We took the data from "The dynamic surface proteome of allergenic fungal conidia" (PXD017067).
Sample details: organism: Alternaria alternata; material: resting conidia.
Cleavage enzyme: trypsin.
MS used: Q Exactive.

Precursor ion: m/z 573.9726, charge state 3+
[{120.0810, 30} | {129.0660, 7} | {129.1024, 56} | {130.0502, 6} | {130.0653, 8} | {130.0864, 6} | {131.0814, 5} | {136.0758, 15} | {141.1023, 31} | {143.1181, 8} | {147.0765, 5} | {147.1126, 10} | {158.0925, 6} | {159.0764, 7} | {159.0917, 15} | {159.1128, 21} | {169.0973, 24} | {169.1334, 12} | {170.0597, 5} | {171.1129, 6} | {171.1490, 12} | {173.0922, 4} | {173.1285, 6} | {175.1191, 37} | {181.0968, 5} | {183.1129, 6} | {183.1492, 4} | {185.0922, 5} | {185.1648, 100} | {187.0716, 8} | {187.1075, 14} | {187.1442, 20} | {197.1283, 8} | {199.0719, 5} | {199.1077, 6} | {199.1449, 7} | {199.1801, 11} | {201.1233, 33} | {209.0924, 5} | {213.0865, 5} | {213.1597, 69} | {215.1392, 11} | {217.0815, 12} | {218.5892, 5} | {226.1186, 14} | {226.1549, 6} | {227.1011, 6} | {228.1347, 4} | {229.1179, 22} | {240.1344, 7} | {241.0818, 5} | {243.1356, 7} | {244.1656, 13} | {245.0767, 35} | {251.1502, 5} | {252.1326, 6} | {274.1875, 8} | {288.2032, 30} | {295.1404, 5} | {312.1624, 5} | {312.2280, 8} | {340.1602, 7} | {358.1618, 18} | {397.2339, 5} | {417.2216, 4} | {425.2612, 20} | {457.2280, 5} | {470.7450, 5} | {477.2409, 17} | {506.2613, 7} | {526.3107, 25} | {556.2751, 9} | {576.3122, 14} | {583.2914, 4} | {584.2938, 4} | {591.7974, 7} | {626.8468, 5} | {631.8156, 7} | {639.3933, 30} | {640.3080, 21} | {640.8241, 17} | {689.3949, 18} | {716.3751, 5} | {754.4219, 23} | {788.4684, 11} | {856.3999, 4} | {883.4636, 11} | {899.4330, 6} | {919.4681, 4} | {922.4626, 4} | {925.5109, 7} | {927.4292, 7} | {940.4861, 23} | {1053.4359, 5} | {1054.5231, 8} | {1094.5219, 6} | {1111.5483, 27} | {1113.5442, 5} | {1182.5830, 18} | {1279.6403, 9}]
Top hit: IVVEPAGNGEDLTHLR
P(correct): 0.99
Modified residues: none; Molecular formula: C74H122N22O25; Backbone bonds with an ion: 14 of 15; Protein match: Ubiquitin-conjugating enzyme E2 1 (AA0117_g4116, A0A177DJW7); Observed mass: 1718.896 Da; Order not fixed by the main ion series: I1-V2
Peak assignments: {"158.0925": "y_1-NH3", "175.1191": "y_1", "185.1648": "a_2", "213.1597": "b_2", "226.1186": "int(PAG)", "288.2032": "y_2", "312.2280": "b_3", "340.1602": "int(PAGN)", "358.1618": "int(EDL)", "425.2612": "y_3", "470.7450": "y_8^2", "526.3107": "y_4", "556.2751": "y_10^2", "591.7974": "y_11^2", "631.8156": "y_12-NH3^2", "639.3933": "y_5", "754.4219": "y_6", "883.4636": "y_7", "940.4861": "y_8", "1054.5231": "y_9", "1094.5219": "y_10-NH3", "1111.5483": "y_10", "1182.5830": "y_11", "1279.6403": "y_12"}